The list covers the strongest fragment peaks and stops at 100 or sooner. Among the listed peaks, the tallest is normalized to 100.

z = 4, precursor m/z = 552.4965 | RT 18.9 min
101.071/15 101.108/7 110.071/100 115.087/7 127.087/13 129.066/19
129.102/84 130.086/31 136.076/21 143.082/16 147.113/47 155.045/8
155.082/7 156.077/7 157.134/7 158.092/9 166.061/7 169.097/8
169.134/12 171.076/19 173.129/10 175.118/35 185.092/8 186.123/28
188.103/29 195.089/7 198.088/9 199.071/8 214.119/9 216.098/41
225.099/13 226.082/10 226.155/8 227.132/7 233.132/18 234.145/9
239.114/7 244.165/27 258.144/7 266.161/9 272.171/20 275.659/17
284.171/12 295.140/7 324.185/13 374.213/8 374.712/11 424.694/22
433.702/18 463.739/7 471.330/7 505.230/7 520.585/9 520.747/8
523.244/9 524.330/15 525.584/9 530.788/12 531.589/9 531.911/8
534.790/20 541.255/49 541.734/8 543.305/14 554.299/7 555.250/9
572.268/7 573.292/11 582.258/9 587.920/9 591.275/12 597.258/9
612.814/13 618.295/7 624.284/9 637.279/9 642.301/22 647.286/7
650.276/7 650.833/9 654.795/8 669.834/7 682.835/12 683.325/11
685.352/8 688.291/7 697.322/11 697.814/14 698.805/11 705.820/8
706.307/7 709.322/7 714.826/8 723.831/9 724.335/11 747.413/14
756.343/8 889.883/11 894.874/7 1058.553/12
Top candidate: NTNVNAM[+15.9949]HQVTDSHTPC[+57.0215]HK
Estimated confidence: 99%
Alternatives: none found
Modifications: oxidation on M7 and carbamidomethylation on C17
Formula: C88H139N31O32S2
Calculated monoisotopic mass: 2205.9644 Da
Mass error: -3.4 ppm
Explained intensity: 45%
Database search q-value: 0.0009
Protein's organism: Homo sapiens
Measured neutral mass: 2205.957 Da
Residues the ladder does not order: N1-T2, N3-V4, N5-A6, H8-Q9, T11-D12, P16-C17
Fragment annotation: {"immonium Q": 101.07, "immonium K": 101.11, "immonium H": 110.07, "y1-H2O": 129.10, "y1-NH3": 130.09, "y1": 147.11, "a2": 188.10, "b2-H2O": 198.09, "b2-NH3": 199.07, "b2": 216.10, "y2-H2O": 266.16, "y2": 284.17, "y7-H2O^2": 424.69, "y7^2": 433.70, "y4-H2O": 523.24, "y13^3": 531.91, "y4": 541.26, "y9^2": 541.73, "y10-H2O^2": 582.26, "y10^2": 591.28, "b6-NH3": 597.26, "y5-H2O": 624.28, "y5": 642.30, "b7-CH4SO": 697.32, "b13-H2O^2": 705.82, "b13-NH3^2": 706.31, "b13^2": 714.83, "y12^2": 723.83, "y12^2 13C": 724.34, "y15^2": 889.88}

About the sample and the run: The sample was taken from Homo sapiens. Sample details: strain: VCaP; material: prostate cancer cell line. Proteins were digested with trypsin. MS/MS on Q Exactive Plus, fragmentation by HCD.